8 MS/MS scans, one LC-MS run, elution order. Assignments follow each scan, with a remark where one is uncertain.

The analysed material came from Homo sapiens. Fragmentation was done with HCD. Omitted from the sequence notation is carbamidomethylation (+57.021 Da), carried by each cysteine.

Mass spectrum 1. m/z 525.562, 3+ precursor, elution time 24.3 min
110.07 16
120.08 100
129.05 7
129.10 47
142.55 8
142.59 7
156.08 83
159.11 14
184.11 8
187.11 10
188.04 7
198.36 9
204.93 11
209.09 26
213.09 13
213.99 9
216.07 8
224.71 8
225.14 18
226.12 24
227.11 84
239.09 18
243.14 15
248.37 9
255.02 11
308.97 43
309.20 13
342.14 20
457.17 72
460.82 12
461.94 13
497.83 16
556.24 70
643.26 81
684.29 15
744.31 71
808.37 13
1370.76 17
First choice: NKPDN[+0.9840]GGFTSVDDAH (high, 98%)
Source protein: Histidine ammonia-lyase (HAL, P42357)
Taxon: Homo sapiens
Stretches of unproven order: N1-K2, P3-G7
Fragment ions:
110.07	H immonium
120.08	F immonium
156.08	y1
159.11	SV-CO internal
187.11	SV internal
213.09	PD internal
225.14	b2-H2O
226.12	b2-NH3
227.11	y2
243.14	b2
342.14	y3
457.17	y4
556.24	y5
643.26	y6
684.29	b7
744.31	y7

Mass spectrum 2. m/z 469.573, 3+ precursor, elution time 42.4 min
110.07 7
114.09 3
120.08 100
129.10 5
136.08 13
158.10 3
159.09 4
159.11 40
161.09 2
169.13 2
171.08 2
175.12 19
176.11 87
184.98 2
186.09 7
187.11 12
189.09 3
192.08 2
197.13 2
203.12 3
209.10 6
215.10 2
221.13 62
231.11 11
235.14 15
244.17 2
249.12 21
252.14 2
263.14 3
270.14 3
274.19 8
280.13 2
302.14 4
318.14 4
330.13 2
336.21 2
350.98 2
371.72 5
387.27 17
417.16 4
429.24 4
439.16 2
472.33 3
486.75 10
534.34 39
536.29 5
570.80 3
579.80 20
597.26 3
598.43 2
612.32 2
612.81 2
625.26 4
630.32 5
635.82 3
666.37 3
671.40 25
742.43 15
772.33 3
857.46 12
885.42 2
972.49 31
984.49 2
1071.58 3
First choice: FTSVDDAHFLVR (high, 99%)
Source protein: Histidine ammonia-lyase (HAL, P42357)
Taxon: Homo sapiens
Stretches of unproven order: none
Fragment ions:
110.07	H immonium
120.08	F immonium
159.11	SV-CO internal
161.09	TS-CO internal
171.08	TS-H2O internal
175.12	y1
187.11	SV internal
189.09	TS internal
209.10	AH internal
215.10	VD internal
221.13	a2
231.11	b2-H2O
249.12	b2
274.19	y2
302.14	SVD internal
318.14	b3-H2O
330.13	VDD internal
336.21	y5++
371.72	y6++
387.27	y3
417.16	SVDD internal
429.24	y7++
439.16	DDAH internal
486.75	y8++
534.34	y4
536.29	y9++
579.80	y10++
630.32	y11++
671.40	y5
742.43	y6
857.46	y7
972.49	y8

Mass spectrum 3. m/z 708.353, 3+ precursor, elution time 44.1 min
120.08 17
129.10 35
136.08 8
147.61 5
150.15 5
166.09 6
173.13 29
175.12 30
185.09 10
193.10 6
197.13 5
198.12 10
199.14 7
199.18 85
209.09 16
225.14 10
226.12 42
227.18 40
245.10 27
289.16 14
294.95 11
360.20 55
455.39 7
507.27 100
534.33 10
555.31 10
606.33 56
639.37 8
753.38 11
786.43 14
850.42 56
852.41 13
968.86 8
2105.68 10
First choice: IITTELNSATDNPM[+15.9949]VFANR (fairly high, 90%)
Source protein: Histidine ammonia-lyase (HAL, P42357)
Taxon: Homo sapiens
Stretches of unproven order: T3-N12
Fragment ions:
120.08	F immonium
175.12	y1
199.18	a2
227.18	b2
245.10	PM[+15.9949] internal
289.16	y2
360.20	y3
507.27	y4
606.33	y5
753.38	y6
850.42	y7

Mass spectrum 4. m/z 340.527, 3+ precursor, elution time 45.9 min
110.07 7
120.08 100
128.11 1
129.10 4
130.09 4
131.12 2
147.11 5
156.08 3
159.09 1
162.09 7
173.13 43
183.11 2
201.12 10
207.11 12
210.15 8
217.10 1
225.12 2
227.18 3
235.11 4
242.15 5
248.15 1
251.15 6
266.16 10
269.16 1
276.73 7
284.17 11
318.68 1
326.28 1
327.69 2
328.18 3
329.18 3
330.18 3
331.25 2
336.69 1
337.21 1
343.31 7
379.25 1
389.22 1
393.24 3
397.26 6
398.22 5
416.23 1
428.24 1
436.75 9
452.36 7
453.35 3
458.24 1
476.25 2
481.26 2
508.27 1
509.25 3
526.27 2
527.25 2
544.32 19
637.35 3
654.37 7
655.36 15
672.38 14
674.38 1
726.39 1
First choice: FSLQFLHK (high, 99%)
Source protein: Histidine ammonia-lyase (HAL, P42357)
Taxon: Homo sapiens
Stretches of unproven order: none
Fragment ions:
110.07	H immonium
120.08	F immonium
129.10	y1-H2O
130.09	y1-NH3
147.11	y1
173.13	SL-CO internal
183.11	SL-H2O internal
201.12	SL internal
207.11	a2
217.10	b2-H2O
235.11	b2
242.15	LQ internal
251.15	LH internal
266.16	y2-H2O
284.17	y2
328.18	y5-NH3++
329.18	SLQ internal
330.18	b3-H2O
336.69	y5++
379.25	y3-H2O
389.22	LQF internal
393.24	y6++
397.26	y3
398.22	FLH internal
428.24	y7-NH3++
436.75	y7++
458.24	b4-H2O
476.25	b4
544.32	y4
655.36	y5-NH3
672.38	y5

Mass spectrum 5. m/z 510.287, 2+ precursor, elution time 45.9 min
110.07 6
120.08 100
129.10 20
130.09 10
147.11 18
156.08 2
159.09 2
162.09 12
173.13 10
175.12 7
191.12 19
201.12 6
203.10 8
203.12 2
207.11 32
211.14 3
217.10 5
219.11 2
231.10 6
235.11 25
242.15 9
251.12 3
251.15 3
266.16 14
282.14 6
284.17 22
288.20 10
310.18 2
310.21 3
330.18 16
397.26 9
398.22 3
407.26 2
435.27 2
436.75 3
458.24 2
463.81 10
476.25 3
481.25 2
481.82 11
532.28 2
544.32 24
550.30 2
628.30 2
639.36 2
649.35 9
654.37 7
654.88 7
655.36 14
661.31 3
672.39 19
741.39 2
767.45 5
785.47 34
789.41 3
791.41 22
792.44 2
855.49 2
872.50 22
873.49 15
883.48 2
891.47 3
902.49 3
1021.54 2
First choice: FSLQFLHK (high, 99%)
Source protein: Histidine ammonia-lyase (HAL, P42357)
Taxon: Homo sapiens
Stretches of unproven order: none
Fragment ions:
110.07	H immonium
120.08	F immonium
129.10	y1-H2O
130.09	y1-NH3
147.11	y1
173.13	SL-CO internal
201.12	SL internal
207.11	a2
217.10	b2-H2O
235.11	b2
242.15	LQ internal
251.15	LH internal
266.16	y2-H2O
284.17	y2
330.18	b3-H2O
397.26	y3
398.22	FLH internal
436.75	y7++
458.24	b4-H2O
476.25	b4
544.32	y4
672.39	y5
785.47	y6
872.50	y7

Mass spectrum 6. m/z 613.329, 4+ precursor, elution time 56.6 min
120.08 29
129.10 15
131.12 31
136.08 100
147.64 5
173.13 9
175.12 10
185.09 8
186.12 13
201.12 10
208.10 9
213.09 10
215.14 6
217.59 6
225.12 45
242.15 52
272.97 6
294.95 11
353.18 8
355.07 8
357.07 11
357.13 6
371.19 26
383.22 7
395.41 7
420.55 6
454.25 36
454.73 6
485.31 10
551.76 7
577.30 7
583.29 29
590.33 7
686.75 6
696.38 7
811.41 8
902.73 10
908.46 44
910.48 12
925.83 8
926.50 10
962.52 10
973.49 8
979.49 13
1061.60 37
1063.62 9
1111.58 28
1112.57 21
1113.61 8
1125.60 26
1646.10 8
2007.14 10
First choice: [+43.0058]-VVRPWIKDRFMAPDIEAAHR (fairly high, 90%)
Source protein: Histidine ammonia-lyase (HAL, P42357)
Taxon: Homo sapiens
Stretches of unproven order: V1-V2, R3-M11, A18-H19
Fragment ions:
120.08	F immonium
175.12	y1
242.15	b2
383.22	y3
454.25	y4
454.73	y8++
583.29	y5
696.38	y6
811.41	y7
908.46	y8
979.49	y9

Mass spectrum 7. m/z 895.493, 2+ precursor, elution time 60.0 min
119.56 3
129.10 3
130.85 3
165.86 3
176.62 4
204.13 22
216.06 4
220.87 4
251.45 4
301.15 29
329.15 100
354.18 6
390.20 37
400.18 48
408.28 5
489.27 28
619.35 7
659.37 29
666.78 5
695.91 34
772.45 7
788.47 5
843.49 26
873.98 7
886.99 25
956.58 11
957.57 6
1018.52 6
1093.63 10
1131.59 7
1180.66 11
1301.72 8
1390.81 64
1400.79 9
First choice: [+43.0058]-GDLAPLSHLALGLVGEGK (high, 99%)
Source protein: Histidine ammonia-lyase (HAL, P42357)
Taxon: Homo sapiens
Stretches of unproven order: G1-D2, P5-L6, G12-L13, G15-E16, G17-K18
Fragment ions:
129.10	y1-H2O
204.13	y2
216.06	b2
301.15	a3
329.15	b3
390.20	y4
400.18	b4
489.27	y5
619.35	PLSHLA internal
659.37	y7
695.91	y14++
772.45	y8
843.49	y9
886.99	precursor-NH3++
956.58	y10
1018.52	b10
1093.63	y11
1180.66	y12
1301.72	b13
1390.81	y14
1400.79	b14

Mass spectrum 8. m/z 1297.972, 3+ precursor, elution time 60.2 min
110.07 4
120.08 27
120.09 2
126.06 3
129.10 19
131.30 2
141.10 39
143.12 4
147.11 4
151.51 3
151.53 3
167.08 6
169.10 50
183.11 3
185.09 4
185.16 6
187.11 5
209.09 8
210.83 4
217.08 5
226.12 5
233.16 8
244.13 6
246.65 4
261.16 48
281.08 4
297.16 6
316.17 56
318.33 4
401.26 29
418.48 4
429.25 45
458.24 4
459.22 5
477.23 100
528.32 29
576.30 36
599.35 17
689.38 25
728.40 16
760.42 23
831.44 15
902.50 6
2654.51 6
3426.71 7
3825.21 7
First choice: CNPSLSELPAFLVAEGGLNSGFM[+15.9949]IAHCTAAALVSENK (low, 60%)
Fragment ions:
110.07	H immonium
120.08	F immonium
129.10	y1-H2O
141.10	PA-CO internal
147.11	y1
167.08	PS-H2O internal
169.10	PA internal
185.09	PS internal
187.11	VS internal
217.08	SE internal
244.13	y2-NH3
261.16	y2
316.17	PAF internal
429.25	LPAF internal
459.22	y4-H2O
477.23	y4
528.32	PAFLV internal
576.30	y5
599.35	PAFLVA internal
689.38	y6
760.42	y7
831.44	y8
902.50	y9